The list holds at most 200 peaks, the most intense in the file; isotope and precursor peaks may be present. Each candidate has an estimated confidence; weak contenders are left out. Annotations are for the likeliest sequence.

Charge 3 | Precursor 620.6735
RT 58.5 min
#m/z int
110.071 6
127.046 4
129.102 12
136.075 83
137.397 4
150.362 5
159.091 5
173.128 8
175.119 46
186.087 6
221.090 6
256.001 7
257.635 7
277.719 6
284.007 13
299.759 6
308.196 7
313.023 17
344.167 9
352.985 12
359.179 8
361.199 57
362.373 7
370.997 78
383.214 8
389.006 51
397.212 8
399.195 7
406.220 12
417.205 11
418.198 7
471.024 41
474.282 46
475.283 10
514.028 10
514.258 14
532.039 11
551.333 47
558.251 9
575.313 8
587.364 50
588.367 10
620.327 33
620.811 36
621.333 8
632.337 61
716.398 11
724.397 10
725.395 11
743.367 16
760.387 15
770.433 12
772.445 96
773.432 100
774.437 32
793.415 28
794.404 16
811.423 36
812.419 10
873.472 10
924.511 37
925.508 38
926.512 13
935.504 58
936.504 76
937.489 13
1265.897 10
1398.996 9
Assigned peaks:
Imm-Y 136.075
Imm-W 159.091
y1 175.119
internal-GQ 186.087
internal-YG 221.090
b5 2+ 257.635
internal-PPL 308.196
y2-NH3 344.167
y2 361.199
b8-H2O 2+ 397.212
b4-H2O 399.195
b8 2+ 406.220
b4 417.205
y3 474.282
y3 iso1 475.283
b5 514.258
y4 587.364
y4 iso1 588.367
b7 724.397
b7 iso1 725.395
y6 772.445
b8-H2O 793.415
b8-NH3 794.404
b8 811.423
b8 iso1 812.419
b9 924.511
b9 iso1 925.508
b9 iso2 926.512
y7 935.504
y7 iso1 936.504
Assignment: KNSSPPLSLYGQLLWR as its M+1 isotope
Confidence: very likely
Other candidates: KNSSPPLSLYGQ(deam)LLWR, long shot
Either deamidation, or the instrument picked a heavier isotope.
Mods: none | Molecular formula: C86H135N23O23 | Calculated monoisotopic mass: 1858.0101 Da | Intensity explained: 52% | Bond coverage: 10 of 15 | Protein match: Cryptochrome-1 (CRY1, Q16526) | Observed mass: 1858.999 Da (M+1 peak) | Order not fixed by the main ion series: K1-S4, P6-L7, G11-Q12

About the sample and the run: Taxonomy: Homo sapiens. Cleavage enzyme: trypsin. For these spectra the fragmentation method was HCD.